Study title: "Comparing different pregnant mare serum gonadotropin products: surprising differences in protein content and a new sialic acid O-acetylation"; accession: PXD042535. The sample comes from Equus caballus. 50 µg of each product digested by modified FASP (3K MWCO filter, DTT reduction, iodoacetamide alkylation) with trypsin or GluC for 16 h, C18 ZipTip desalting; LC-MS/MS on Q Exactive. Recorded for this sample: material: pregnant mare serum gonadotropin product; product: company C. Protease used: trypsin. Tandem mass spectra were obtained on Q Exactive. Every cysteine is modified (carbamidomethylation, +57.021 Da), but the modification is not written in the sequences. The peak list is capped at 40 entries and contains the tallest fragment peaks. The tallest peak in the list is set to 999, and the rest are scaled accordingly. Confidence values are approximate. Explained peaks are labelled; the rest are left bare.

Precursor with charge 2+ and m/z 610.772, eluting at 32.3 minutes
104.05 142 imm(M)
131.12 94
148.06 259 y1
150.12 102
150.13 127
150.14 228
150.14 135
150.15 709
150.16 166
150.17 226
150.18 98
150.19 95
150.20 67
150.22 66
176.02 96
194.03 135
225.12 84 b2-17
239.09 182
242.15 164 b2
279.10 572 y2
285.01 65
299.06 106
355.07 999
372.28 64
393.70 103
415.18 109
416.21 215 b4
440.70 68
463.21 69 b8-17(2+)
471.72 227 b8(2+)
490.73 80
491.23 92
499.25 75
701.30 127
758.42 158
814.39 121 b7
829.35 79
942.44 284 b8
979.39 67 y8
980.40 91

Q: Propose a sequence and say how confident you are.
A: IQSSHNFQME, high, 99%

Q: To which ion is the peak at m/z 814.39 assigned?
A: At m/z 814.39 the ion is b7, which denotes the first 7 residues (IQSSHNF), charge 1+.

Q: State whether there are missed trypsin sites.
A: None.

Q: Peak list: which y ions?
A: y1, y2 and y8.